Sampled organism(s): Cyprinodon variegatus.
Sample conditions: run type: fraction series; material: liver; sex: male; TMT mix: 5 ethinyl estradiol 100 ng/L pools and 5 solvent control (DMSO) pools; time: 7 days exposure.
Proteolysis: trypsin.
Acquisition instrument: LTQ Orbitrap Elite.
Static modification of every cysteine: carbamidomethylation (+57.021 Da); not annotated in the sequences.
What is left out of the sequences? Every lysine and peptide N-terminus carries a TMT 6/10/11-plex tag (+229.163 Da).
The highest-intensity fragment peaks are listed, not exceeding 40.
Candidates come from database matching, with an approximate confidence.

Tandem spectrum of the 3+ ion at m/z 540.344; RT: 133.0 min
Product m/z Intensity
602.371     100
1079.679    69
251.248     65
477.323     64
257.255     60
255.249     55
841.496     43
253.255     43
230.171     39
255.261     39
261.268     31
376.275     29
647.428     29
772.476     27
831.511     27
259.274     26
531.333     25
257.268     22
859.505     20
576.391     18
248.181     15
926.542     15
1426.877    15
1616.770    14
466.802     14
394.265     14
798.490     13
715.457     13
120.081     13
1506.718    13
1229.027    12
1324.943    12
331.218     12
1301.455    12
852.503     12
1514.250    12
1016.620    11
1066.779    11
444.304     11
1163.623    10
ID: TLSALGSLAVTK, very strong
Mods: only the fixed ones
Formula: C67[13C]8H133N15[15N]2O21
Explained intensity: 42%
Bond coverage: 11 of 11
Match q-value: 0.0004
Source protein: Transgelin (A0A3Q2E978)
Protein positions: 134-145
Observed mass: 1618.010 Da
Labelled peaks: b4 (602.37); y2 (477.32); b7-H2O (841.50); whole tag (230.17); y1 (376.28); y4 (647.43); b6 (772.48); a7 (831.51); b3 (531.33); b7 (859.51); y3 (576.39); b5 (715.46); b1 (331.22); b2 (444.30)